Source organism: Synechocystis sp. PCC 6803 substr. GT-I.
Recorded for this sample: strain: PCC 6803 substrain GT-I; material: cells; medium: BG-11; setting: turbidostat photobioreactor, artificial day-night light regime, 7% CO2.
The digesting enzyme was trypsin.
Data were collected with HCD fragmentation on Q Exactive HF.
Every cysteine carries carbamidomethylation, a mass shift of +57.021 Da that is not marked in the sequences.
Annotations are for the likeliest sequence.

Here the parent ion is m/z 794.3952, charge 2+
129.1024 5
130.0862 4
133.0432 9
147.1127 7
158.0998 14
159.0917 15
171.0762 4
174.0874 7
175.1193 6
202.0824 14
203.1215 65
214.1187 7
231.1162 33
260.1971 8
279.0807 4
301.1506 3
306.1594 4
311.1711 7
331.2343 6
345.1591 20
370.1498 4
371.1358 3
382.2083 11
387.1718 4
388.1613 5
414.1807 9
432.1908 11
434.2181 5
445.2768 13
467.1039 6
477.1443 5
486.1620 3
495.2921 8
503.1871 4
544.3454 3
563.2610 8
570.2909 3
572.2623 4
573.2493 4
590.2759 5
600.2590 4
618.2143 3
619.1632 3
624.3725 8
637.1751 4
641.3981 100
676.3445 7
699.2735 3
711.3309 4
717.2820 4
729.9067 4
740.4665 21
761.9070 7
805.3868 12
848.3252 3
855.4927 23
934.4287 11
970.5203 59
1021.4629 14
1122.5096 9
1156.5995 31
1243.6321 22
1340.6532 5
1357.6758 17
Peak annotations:
  147.1127 y1
  260.1971 y2
  331.2343 y3
  445.2768 y4
  544.3454 y5
  641.3981 y6
  740.4665 y7
  855.4927 y8
  970.5203 y9
  1156.5995 y10
  1243.6321 y11
  1357.6758 y12
  231.1162 b2
  345.1591 b3
  432.1908 b4
  848.3252 b7
  129.1024 y1-H2O
  130.0862 y1-NH3
  624.3725 y6-NH3
  570.2909 y10-NH3++
  1340.6532 y12-NH3
  414.1807 b4-H2O
  600.2590 b5-H2O
  203.1215 a2
  174.0874 NS-CO internal
  202.0824 NS internal
  214.1187 VN internal
  301.1506 VNS internal
  311.1711 PVN internal
  370.1498 NSW-H2O internal
  382.2083 PVNA internal
  388.1613 NSW internal
  495.2921 PVNAL internal
  503.1871 NSWD internal
  159.0917 imm(W)
Call: MVNSWDDVPVNALK, probability 99%
Calculated monoisotopic mass: 1586.7763 Da | Explained intensity: 77% | Bond coverage: 12 of 13 | Source protein: Ssl2717 protein (ssl2717, P74146) | Protein's organism: Synechocystis sp. | Order not fixed by the main ion series: M1-V2